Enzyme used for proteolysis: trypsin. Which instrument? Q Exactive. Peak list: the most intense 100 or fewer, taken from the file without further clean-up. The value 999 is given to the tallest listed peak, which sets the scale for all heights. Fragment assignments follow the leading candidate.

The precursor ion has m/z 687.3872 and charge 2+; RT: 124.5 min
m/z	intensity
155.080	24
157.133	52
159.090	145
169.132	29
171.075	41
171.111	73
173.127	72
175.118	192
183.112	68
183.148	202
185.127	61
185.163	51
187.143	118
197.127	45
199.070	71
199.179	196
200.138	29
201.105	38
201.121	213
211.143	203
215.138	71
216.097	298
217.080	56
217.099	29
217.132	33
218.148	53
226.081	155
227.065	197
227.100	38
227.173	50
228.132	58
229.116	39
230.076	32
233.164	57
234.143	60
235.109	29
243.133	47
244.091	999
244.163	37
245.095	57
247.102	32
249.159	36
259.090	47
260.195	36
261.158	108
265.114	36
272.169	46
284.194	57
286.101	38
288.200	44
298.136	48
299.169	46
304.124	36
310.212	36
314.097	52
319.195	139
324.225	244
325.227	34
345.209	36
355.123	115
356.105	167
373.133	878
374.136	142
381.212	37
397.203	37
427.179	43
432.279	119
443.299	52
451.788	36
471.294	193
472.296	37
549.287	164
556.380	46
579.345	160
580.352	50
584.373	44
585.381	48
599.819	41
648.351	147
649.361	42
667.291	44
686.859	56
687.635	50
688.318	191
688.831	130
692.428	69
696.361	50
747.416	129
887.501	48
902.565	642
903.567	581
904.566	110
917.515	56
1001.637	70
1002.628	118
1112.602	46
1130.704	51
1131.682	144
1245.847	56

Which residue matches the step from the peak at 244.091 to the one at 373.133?
The gap comes to 129.042. The residue that fits is glutamate (E), residue mass 129.043.

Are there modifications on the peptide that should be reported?
No modifications to list.

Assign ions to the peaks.
218.15 y2 +AK | 319.20 y3 +T | 432.28 y4 +L | 579.35 y5 +F | 692.43 y6 +I | 902.57 y8 +PI | 451.79 y8++ | 1001.64 y9 +V | 244.09 b2 +NE | 373.13 b3 +E | 200.14 y2-H2O | 201.12 y2-NH3 | 226.08 b2-H2O | 227.07 b2-NH3 | 355.12 b3-H2O | 356.11 b3-NH3 | 216.10 a2 | 169.13 internal VP-CO | 183.15 internal PI-CO | 187.14 internal LT-CO | 197.13 internal VP | 199.18 internal II-CO | 211.14 internal PI | 215.14 internal LT | 227.17 internal II | 229.12 internal EV | 233.16 internal IF-CO | 259.09 internal EE | 261.16 internal IF | 310.21 internal VPI | 324.23 internal PII | 471.29 internal PIIF | 584.37 internal PIIFL | 217.10 a2 M+1 | 245.10 b2 M+1 | 325.23 internal PII M+1 | 374.14 b3 M+1 | 472.30 internal PIIF M+1 | 580.35 y5 M+1 | 903.57 y8 M+1 | 904.57 y8 M+2

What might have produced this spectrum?
NEEVPIIFLTAK
Confidence: 0.99

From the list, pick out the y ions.
y2, y3, y4, y5, y6, y8 and y9.

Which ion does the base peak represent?
The ion b2 gives the peak at m/z 244.091; it corresponds to the first 2 residues (NE), charge 1+.

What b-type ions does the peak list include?
b2 and b3.